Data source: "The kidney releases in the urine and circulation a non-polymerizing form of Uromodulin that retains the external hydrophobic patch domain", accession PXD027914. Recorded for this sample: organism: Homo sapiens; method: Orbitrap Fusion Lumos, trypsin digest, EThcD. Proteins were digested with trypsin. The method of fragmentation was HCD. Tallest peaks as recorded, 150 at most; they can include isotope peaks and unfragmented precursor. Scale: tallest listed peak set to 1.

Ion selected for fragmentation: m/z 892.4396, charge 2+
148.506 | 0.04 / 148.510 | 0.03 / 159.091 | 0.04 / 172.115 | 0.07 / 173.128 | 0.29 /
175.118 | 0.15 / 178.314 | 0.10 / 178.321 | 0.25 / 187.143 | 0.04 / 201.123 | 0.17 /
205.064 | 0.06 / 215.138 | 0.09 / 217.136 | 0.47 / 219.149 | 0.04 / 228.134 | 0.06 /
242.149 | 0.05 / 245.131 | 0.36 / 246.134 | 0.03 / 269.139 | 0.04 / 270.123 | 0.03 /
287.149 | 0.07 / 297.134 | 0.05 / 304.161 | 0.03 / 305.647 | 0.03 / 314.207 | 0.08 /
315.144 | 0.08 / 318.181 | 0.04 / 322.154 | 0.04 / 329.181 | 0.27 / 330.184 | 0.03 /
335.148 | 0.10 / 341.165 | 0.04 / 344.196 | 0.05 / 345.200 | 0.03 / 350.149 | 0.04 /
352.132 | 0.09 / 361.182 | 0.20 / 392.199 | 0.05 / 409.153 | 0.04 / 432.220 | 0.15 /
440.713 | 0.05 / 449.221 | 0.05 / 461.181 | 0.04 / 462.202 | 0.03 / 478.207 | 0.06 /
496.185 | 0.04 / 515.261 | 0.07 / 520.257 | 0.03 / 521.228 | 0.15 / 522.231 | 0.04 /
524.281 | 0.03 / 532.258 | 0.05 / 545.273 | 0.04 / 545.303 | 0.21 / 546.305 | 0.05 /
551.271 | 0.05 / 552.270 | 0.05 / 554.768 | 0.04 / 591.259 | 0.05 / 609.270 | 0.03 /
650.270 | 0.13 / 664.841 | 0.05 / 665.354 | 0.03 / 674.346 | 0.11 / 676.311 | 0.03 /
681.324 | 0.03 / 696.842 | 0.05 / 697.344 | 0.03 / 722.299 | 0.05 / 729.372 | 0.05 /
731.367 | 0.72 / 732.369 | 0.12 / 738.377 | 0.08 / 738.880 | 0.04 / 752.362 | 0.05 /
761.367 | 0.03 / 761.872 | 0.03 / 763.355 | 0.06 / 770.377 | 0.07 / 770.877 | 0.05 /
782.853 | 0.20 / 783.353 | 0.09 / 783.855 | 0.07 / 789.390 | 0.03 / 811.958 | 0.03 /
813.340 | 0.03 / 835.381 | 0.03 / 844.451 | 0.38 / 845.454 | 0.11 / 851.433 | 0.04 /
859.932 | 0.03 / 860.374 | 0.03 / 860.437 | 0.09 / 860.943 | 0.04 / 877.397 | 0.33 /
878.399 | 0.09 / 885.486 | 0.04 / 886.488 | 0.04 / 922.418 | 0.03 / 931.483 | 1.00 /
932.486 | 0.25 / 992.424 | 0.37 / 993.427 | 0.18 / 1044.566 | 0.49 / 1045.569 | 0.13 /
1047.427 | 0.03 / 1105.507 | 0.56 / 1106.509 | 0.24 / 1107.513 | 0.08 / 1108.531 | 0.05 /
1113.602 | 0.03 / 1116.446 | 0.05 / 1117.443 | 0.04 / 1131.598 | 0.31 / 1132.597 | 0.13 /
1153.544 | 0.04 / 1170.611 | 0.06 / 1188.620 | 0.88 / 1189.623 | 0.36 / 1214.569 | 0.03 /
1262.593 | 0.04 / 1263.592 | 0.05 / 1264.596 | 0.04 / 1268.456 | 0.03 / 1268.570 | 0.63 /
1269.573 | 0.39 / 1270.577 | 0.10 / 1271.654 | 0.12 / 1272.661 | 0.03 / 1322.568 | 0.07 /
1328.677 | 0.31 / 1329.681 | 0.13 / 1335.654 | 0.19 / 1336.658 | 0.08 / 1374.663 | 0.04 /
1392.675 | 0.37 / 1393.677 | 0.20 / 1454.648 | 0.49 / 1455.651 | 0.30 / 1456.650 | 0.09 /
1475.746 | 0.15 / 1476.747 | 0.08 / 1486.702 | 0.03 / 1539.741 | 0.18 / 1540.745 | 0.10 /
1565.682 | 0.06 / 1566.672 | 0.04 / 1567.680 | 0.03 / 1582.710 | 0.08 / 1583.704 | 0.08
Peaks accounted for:
175.118  y(1)
304.161  y(2)
361.182  y(3)
432.220  y(4)
545.303  y(5)
674.346  y(6)
731.367  y(7)
844.451  y(8)
931.483  y(9)
1044.566  y(10)
1131.598  y(11)
1188.620  y(12)
1335.654  y(13)
1392.675  y(14)
696.842  y(14)++
1539.741  y(15)
770.377  y(15)++
245.131  b(2)
392.199  b(3)
449.221  b(4)
1170.611  y(12)-H2O
1271.654  y(13)-CH4SO
1328.677  y(14)-CH4SO
1374.663  y(14)-H2O
664.841  y(14)-CH4SO++
1475.746  y(15)-CH4SO
738.377  y(15)-CH4SO++
761.367  y(15)-H2O++
532.258  b(5)-CH4SO
676.311  b(7)-CH4SO
722.299  b(7)-H2O
789.390  b(8)-CH4SO
835.381  b(8)-H2O
922.418  b(9)-H2O
217.136  a(2)
860.437  precursor-CH4SO++
205.064  GM(+15.99) internal
242.149  LAG internal
314.207  LSL internal
318.181  LFG internal
352.132  FGM(+15.99) internal
409.153  FGM(+15.99)G internal
246.134  b(2) isotope
546.305  y(5) isotope
697.344  y(14)++ isotope
732.369  y(7) isotope
738.880  y(15)-CH4SO++ isotope
761.872  y(15)-H2O++ isotope
770.877  y(15)++ isotope
845.454  y(8) isotope
860.943  precursor-CH4SO++ isotope
932.486  y(9) isotope
1045.569  y(10) isotope
1132.597  y(11) isotope
1189.623  y(12) isotope
1272.661  y(13)-CH4SO isotope
1329.681  y(14)-CH4SO isotope
1336.658  y(13) isotope
1393.677  y(14) isotope
1476.747  y(15)-CH4SO isotope
1540.745  y(15) isotope
Peptide candidates:
1. MLFGM(+15.99)GSLSLGELAGER | 99%
PTMs: oxidation on M5
Mass error: +0.1 ppm
Bonds covered: 15 of 16
Measured neutral mass: 1782.865 Da
Residues the ladder does not order: M1-L2
Another precursor seems to contribute: TVQWYLDNLEWC(+57.02)R (2+, m/z 891.92): b(2) 201.123, b(3) 329.181, y(2) 335.148, b(4) 515.261, y(3) 521.228, y(4) 650.270, y(5) 763.355, y(6) 877.397, y(7) 992.424, y(8) 1105.507, y(9) 1268.570, y(10) 1454.648, y(11) 1582.710